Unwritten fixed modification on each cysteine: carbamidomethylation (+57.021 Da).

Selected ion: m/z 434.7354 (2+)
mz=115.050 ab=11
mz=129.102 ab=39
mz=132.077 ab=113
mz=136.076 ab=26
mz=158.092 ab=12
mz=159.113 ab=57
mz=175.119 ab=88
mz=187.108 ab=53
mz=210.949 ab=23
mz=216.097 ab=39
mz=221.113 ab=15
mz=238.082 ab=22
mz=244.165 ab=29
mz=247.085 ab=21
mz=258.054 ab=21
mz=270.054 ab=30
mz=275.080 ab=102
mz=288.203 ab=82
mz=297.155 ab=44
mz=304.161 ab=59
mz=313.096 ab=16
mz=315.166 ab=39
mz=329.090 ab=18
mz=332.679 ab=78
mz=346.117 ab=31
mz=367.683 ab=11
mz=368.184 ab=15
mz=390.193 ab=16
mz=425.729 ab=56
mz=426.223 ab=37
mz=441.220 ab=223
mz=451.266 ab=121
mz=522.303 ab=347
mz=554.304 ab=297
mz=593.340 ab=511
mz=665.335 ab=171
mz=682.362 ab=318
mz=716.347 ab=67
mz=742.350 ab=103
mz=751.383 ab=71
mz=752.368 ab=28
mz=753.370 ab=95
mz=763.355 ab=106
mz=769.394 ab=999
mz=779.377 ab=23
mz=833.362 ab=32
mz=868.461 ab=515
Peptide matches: {"VSQLHER": "99%"}
Mods: none
Theoretical neutral mass: 867.4563 Da
Bond coverage: 6 of 6
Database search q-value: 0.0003
Protein match: Methylcrotonoyl-CoA carboxylase beta chain, mitochondrial (Mccc2, Q3ULD5)
Residues: 53-59
Organism: Mus musculus
Measured neutral mass: 867.456 Da
Stretches of unproven order: none
Fragment matches: y6+ (769.39) | parent+ (868.46) | y5+ (682.36) | y4+ (554.30) | y3+ (441.22) | y5-NH3+ (665.34) | y1+ (175.12) | y5-H2O++ (332.68) | y6-H2O+ (751.38) | y2+ (304.16) | a2+ (159.11) | parent-H2O++ (425.73) | b2+ (187.11) | b3-H2O+ (297.16) | internal SQ (216.10) | b3+ (315.17) | parent-NH3++ (426.22) | y6-NH3+ (752.37) | y1-NH3+ (158.09)

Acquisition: Derived from Mus musculus. Digestion protease: trypsin. Instrument for these spectra: Orbitrap Fusion Lumos. Where isotope peaks gave a fragment's charge, it was converted to its singly charged m/z.